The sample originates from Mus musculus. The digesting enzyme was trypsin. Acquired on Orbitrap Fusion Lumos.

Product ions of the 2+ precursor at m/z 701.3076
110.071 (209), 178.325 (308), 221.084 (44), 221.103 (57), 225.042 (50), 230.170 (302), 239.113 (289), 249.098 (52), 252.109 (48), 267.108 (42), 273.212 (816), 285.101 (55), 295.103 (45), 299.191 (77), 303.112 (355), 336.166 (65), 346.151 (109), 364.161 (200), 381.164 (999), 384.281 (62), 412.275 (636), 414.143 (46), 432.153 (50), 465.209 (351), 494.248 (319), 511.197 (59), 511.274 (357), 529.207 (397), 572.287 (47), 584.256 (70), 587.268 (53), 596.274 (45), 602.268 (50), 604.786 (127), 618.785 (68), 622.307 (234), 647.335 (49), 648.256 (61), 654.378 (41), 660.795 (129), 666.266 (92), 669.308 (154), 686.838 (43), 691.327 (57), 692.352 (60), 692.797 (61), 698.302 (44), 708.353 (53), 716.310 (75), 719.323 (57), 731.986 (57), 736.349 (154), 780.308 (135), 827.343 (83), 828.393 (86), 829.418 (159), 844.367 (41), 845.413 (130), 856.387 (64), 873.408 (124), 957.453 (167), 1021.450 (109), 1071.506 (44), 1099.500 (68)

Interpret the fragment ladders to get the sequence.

A neutral mass of 1400.601 Da follows from the precursor at m/z 701.3076 with charge 2+.

The y ladder begins at 19.018 (water plus a proton) and is read from the C-terminus:
y2 303.112: +284.094 = possibly H + M(+15.99)
y3 432.153: +129.041 = E
y4 529.207: +97.054 = P
y5 666.266: +137.059 = H
y6 780.308: +114.042 = N
y8 1021.450: +241.142 = possibly L/I + Q
From the final y ion to the whole peptide (MH+): 380.16 = C(+47.98) with the terminal +229.16

With a proton (1.007) as the starting point, the b ladder from the N-terminus reads:
b1 381.164: +380.157 = C(+47.98) with the terminal +229.16
b2 494.248: +113.084 = L/I
b3 622.307: +128.059 = Q
b4 736.349: +114.042 = N
b5 873.408: +137.059 = H
b7 1099.500: +226.092 = possibly E + P
Subtract the last b ion from the whole peptide (MH+, less water): 284.10 = possibly H + M(+15.99)

So far the sequence reads (tmt)-C(triox)LQNHPE[284.094], with masses in place of the unread parts. L = Leu or Ile.

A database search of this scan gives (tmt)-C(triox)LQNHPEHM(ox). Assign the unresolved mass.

284.094 Da is HM(ox), whose residues add up to 284.094.
Whole peptide: calculated 1400.602 Da, measured 1400.601.

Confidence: fairly confident, 90%
Labelled peaks: 381.164 [b1]; 529.207 [y4]; 303.112 [y2]; 465.209 [y4-CH4SO]; 494.248 [b2]; 230.170 [cleaved tag]; 239.113 [y2-CH4SO]; 622.307 [b3]; 110.071 [imm H]; 364.161 [internal HPE]; 957.453 [y8-CH4SO]; 736.349 [b4]; 669.308 [precursor-CH4SO++]; 780.308 [y6]; 845.413 [a5]; 873.408 [b5]; 346.151 [internal HPE-H2O]; 1021.450 [y8]; 666.266 [y5]; 716.310 [y6-CH4SO]; 1099.500 [b7]; 618.785 [b8++]; 856.387 [b5-NH3]; 648.256 [y5-H2O]; 692.797 [precursor-NH3++]; 511.197 [y4-H2O]; 719.323 [b4-NH3]; 285.101 [y2-H2O]; 708.353 [a4]; 432.153 [y3]; 602.268 [y5-CH4SO]; 414.143 [y3-H2O]; 1071.506 [a7]; 844.367 [y7-CH4SO]